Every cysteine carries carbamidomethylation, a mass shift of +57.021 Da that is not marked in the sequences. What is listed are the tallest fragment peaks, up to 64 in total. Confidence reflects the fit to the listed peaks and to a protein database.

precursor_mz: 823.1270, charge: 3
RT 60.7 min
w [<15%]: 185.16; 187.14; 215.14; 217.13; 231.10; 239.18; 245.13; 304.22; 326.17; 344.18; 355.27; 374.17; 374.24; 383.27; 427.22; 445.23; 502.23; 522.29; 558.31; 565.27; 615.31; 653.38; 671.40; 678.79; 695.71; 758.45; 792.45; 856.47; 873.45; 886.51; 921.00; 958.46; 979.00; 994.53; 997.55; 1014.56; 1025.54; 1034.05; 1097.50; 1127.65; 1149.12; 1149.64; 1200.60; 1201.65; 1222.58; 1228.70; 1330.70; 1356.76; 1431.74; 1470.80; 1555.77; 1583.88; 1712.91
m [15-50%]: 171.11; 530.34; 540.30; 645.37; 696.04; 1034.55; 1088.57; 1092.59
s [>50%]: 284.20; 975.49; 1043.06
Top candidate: AVIVPFEQLNQTLQQIN(deam)RLGGK
Assignment confidence: near certain, 99%
Alternative assignments: none found
Mods: deamidation on N17 | Formula: C110H183N31O33 | Precursor error: -0.1 ppm | Matched intensity: 59% | Cleavages seen: 16 of 21 | From protein: Phycobilisome 32.1 kDa linker polypeptide, phycocyanin-associated, rod 1 (cpcC1, P73203) | Location: 260-281 | Observed mass: 2466.359 Da | Order not fixed by the main ion series: A1-V2, E7-Q8, L19-K22
Labelled peaks: 171.11 -> b2, 187.14 -> int(TL-CO), 215.14 -> int(TL), 217.13 -> int(PF-CO), 245.13 -> int(PF), 284.20 -> b3, 355.27 -> a4, 374.17 -> int(PFE), 374.24 -> y4, 383.27 -> b4, 502.23 -> int(PFEQ), 530.34 -> y5, 615.31 -> int(PFEQL), 645.37 -> y6, 758.45 -> y7, 792.45 -> y14^2, 886.51 -> y8, 921.00 -> y16^2, 994.53 -> y17^2, 997.55 -> y9-NH3, 1014.56 -> y9, 1034.05 -> y18-H2O^2, 1034.55 -> y18-NH3^2, 1043.06 -> y18^2, 1092.59 -> y19^2, 1127.65 -> y10, 1149.12 -> y20^2, 1149.64 -> y20^2 M+1, 1228.70 -> y11, 1356.76 -> y12, 1470.80 -> y13, 1583.88 -> y14

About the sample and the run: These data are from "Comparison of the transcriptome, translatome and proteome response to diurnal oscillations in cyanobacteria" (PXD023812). The origin of the sample is Synechocystis sp. PCC 6803 substr. GT-I. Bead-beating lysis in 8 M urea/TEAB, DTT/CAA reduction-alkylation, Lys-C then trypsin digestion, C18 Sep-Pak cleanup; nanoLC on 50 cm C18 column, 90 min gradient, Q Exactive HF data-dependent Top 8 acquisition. Experimental condition: strain: PCC 6803 substrain GT-I; material: cells; medium: BG-11; setting: turbidostat photobioreactor, artificial day-night light regime, 7% CO2. Proteins were digested with trypsin. Acquisition: HCD on Q Exactive HF.